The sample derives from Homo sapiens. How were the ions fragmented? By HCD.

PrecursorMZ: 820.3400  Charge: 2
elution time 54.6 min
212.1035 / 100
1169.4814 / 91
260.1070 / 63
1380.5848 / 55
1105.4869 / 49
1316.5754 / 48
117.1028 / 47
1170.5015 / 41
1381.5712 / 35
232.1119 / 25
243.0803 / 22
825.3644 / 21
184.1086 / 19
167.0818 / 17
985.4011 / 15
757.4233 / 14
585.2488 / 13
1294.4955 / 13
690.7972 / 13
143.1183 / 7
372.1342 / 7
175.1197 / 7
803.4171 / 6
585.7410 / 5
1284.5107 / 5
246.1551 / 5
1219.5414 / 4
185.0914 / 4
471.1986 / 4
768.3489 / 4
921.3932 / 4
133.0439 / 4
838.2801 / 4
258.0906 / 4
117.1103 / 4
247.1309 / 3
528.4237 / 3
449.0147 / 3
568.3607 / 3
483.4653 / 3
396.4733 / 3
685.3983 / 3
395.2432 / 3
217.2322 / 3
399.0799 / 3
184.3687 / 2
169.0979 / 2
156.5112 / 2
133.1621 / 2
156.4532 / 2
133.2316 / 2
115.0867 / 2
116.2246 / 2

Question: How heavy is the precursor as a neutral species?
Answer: By the relation M = (m/z − 1.00728) × 2, M is 1638.665 Da.

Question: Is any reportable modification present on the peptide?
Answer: Yes - carbamidomethylation on C2, carbamidomethylation on C7 and oxidation on M10.

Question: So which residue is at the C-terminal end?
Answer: The residue is arginine (R).

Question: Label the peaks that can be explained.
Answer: immonium C(cam) = 133.04, y1 = 175.12, a2 = 232.11, y2 = 246.16, b2 = 260.11, int C[Carbamidomethyl]PN = 372.13, b4 = 471.20, y10++ = 585.25, y12++ = 690.80, y6 = 768.35, y7 = 825.36, y8 = 985.40, y10-CH4SO = 1105.49, y10 = 1169.48, y12 = 1380.58

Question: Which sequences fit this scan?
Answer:
  VC[Carbamidomethyl]PNPSC[Carbamidomethyl]GNM[Oxidation]NFAR	fairly high, 90%